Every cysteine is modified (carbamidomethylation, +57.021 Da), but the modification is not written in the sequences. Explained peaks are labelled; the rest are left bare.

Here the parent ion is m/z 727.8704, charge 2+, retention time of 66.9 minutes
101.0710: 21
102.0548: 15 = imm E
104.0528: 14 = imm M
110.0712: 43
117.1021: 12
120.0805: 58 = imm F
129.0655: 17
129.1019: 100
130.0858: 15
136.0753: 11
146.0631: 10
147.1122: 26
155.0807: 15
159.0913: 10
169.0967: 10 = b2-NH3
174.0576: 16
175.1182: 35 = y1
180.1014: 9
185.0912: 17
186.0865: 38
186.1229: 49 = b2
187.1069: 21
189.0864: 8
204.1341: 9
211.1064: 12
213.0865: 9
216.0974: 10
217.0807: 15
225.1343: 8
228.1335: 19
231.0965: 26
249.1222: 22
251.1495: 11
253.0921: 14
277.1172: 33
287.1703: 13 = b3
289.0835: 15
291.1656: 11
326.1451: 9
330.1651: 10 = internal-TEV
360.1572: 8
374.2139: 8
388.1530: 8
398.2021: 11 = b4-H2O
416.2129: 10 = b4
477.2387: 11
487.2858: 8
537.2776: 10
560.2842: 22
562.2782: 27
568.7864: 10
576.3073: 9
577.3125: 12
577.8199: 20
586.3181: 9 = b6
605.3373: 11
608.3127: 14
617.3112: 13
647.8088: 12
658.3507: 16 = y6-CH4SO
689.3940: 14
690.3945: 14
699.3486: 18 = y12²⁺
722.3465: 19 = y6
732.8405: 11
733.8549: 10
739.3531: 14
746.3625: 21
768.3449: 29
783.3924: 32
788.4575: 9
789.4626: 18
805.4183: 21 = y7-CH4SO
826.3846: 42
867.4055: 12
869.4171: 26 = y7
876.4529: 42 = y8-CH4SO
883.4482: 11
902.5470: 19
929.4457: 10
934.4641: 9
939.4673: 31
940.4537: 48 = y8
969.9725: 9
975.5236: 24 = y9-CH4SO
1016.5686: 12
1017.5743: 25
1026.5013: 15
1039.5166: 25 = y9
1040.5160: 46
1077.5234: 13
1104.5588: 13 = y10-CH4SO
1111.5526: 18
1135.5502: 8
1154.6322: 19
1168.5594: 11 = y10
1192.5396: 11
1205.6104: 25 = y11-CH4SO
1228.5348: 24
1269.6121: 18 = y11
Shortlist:
* GKTEVAFGTM(+15.99)LER 99%
Modifications: oxidation on M10
Molecular formula: C62H103N17O21S
Monoisotopic mass: 1453.7235 Da
Precursor error: +1.9 ppm
Bond coverage: 8 of 12
Source protein: Complement C1q-like protein 4 (LOC115589657, A0A671VTN4)
Species: Sparus aurata
Observed mass: 1453.726 Da
Order not shown by the fragments: G8-E12
Further peaks fit a co-eluting peptide: GQIHDIVLVGGSTR, 2+, precursor 726.40. Ions: 186.0865 (b2), 477.2387 (y5), 576.3073 (y6), 689.3940 (y7), 788.4575 (y8), 1016.5686 (y10)

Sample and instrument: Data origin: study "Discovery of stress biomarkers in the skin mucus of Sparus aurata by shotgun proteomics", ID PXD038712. The sample was prepared from Sparus aurata. Sample details: material: skin mucus; treatment: repeated net-handling. Proteins were subjected to digestion with trypsin. Spectrometer: Q Exactive.